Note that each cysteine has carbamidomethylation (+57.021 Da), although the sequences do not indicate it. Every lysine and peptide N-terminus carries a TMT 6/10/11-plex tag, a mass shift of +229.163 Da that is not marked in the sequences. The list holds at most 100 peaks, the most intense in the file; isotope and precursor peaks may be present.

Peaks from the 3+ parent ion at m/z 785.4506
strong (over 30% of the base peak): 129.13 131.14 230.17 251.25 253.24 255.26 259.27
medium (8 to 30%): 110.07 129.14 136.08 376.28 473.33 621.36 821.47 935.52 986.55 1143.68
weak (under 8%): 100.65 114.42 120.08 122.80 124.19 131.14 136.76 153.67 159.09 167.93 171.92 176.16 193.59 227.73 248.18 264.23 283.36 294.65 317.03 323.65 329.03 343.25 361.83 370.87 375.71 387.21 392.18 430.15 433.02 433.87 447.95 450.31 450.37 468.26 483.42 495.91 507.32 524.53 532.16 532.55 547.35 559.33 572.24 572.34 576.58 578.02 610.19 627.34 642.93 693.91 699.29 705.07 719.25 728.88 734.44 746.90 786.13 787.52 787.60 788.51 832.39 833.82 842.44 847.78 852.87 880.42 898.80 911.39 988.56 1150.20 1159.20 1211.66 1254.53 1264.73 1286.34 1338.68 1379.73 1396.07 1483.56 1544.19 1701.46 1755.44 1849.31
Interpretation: AKELQDIYNSINMK (prob. 0.99)
Elemental formula: C96[13C]12H179N22[15N]3O30S
Backbone bonds with an ion: 7 of 13
Source protein: Ubiquitin-like domain-containing protein (MGAL_10B019503, A0A8B6FCP3)
Peaks accounted for: 376.28 -> y1 | 507.32 -> y2 | 621.36 -> y3 | 734.44 -> y4 | 821.47 -> y5 | 935.52 -> y6 | 468.26 -> y6(2+) | 1211.66 -> y8 | 1143.68 -> b6 | 572.34 -> b6(2+) | 136.08 -> imm. Y | 230.17 -> tag ion | 129.13 -> tag reporter | 129.14 -> tag reporter | 131.14 -> tag reporter | 131.14 -> tag reporter

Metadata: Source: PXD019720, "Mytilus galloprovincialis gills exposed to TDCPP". The sample was obtained from Mytilus galloprovincialis. Recorded for this sample: run type: fraction series; material: gills; mixed conditions: control, solvent control (acetone) and TDCPP 10 µg/L at 7 and 28 days; extract: high pH reversed-phase peptide fraction; fraction: fraction 7. Digestion was done with trypsin. Which instrument? LTQ Orbitrap Elite.